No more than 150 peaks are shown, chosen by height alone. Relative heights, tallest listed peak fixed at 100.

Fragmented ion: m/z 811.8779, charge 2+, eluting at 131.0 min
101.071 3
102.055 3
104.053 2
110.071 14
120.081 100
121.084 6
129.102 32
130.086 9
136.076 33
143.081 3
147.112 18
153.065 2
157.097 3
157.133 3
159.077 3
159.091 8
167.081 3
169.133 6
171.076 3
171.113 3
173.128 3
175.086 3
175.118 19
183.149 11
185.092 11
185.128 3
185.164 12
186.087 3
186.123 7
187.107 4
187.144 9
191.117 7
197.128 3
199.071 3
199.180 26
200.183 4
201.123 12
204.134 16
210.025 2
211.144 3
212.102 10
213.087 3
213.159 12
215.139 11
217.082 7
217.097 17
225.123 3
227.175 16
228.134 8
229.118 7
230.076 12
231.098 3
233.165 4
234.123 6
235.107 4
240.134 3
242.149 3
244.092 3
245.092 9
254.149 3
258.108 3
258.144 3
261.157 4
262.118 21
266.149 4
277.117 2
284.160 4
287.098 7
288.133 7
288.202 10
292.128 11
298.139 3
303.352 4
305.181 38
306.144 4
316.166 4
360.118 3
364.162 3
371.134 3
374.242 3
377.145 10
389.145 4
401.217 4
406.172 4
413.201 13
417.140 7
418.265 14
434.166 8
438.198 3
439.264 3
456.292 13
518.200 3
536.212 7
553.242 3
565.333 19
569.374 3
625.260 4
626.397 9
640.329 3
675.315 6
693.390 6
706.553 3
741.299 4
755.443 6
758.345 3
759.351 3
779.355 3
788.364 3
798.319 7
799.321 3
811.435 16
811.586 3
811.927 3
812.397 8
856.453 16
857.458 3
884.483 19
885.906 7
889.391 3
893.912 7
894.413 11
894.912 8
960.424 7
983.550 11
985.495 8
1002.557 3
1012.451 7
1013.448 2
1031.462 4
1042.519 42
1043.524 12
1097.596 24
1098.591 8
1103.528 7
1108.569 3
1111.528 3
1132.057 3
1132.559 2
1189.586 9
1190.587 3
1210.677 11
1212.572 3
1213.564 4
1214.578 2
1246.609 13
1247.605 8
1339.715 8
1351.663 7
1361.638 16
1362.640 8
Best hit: FNDGFGEYQFITGK
Match probability: 99%
Mods: none; Molecular formula: C76H103N17O23; Calculated monoisotopic mass: 1621.7413 Da; Share of listed intensity explained: 47%; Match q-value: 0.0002
Peaks accounted for: imm F 120.081, y9 1042.519, y3 305.181, imm Y 136.076, y1-H2O 129.102, b2 262.118, y5 565.333, y1 147.112, y7 856.453, y12 1361.638, y2 204.134, y4 418.265, y11 1246.609, y9+i 1043.524, internal ND 230.076, internal YQ 292.128, internal IT 215.139, b3 377.145, b2-NH3 245.092, y10 1189.586, internal IT-CO 187.144, y1-NH3 130.086, b4 434.166, y8 985.495, y12+i 1362.640, y11+i 1247.605, b4-NH3 417.140, y2-H2O 186.123, internal NDG 287.098, imm F+i 121.084, y6 693.390, a2 234.123, internal FI 261.157, y2-NH3 187.107, internal FI-CO 233.165, a4 406.172, y7+i 857.458, imm Q 101.071, b3-NH3 360.118, imm E 102.055, internal TG 159.077, y10+i 1190.587, internal IT-H2O 197.128

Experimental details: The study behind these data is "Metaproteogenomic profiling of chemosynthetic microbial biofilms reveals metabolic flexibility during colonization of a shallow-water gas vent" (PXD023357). The sample: organism: microbial mat metagenome (Epsilon- and Gammaproteobacteria); material: filamentous microbial biofilm; setting: shallow-water marine gas vent, about 3 m depth; extract: total protein, Laemmli buffer and urea, in-gel trypsin digest; method: label-free nanoLC-MS/MS, C18, Q Exactive HF, data-dependent acquisition. Peptides were generated by digestion with trypsin.